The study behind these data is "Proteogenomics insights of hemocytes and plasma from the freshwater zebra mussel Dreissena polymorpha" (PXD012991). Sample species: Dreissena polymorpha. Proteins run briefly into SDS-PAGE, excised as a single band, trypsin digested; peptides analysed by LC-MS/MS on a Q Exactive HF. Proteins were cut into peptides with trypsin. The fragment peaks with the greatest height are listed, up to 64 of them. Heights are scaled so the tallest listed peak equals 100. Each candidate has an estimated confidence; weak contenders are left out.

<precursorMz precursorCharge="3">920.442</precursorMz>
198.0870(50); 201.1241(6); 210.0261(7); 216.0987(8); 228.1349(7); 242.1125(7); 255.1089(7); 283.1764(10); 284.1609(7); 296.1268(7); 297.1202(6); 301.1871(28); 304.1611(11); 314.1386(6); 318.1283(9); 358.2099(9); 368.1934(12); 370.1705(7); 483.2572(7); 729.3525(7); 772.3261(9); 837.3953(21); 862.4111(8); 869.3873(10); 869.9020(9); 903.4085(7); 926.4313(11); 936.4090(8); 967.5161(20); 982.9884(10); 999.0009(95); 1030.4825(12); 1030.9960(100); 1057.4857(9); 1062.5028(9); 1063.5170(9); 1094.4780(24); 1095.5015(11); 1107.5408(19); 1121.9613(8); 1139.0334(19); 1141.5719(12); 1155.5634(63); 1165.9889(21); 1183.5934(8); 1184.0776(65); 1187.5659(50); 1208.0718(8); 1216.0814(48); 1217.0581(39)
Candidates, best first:
1. GTGLGPSEPLLSEGRVDSEAINM[Oxidation]EER: 90%
Elemental formula: C113H187N33O45S
Monoisotopic mass: 2758.3080 Da
Share of listed intensity explained: 64%
Bond coverage: 9 of 25
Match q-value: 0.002
Taxon: Dreissena polymorpha
Order not shown by the fragments: G1-G3, P9-L11, S12-D17, S18-E24, E25-R26
Matched peaks:
198.0870(50) b3-H2O; 201.1241(6) internal LS; 210.0261(7) ?; 216.0987(8) b3; 228.1349(7) internal IN; 242.1125(7) internal GPS; 255.1089(7) ?; 283.1764(10) ?; 284.1609(7) ?; 296.1268(7) ?; 297.1202(6) ?; 301.1871(28) ?; 304.1611(11) y2; 314.1386(6) ?; 318.1283(9) ?; 358.2099(9) ?; 368.1934(12) b5-H2O; 370.1705(7) ?; 483.2572(7) b6; 729.3525(7) ?; 772.3261(9) ?; 837.3953(21) ?; 862.4111(8) ?; 869.3873(10) y15²⁺; 869.9020(9) ?; 903.4085(7) ?; 926.4313(11) ?; 936.4090(8) ?; 967.5161(20) ?; 982.9884(10) ?; 999.0009(95) y18-CH4SO²⁺; 1030.4825(12) y9-CH4SO; 1030.9960(100) y18²⁺; 1057.4857(9) ?; 1062.5028(9) ?; 1063.5170(9) y19-CH4SO²⁺; 1094.4780(24) y9; 1095.5015(11) y19²⁺; 1107.5408(19) ?; 1121.9613(8) ?; 1139.0334(19) y20²⁺; 1141.5719(12) ?; 1155.5634(63) b23-NH3²⁺; 1165.9889(21) ?; 1183.5934(8) ?; 1184.0776(65) y22-CH4SO²⁺; 1187.5659(50) y21²⁺; 1208.0718(8) ?; 1216.0814(48) y22²⁺; 1217.0581(39) ?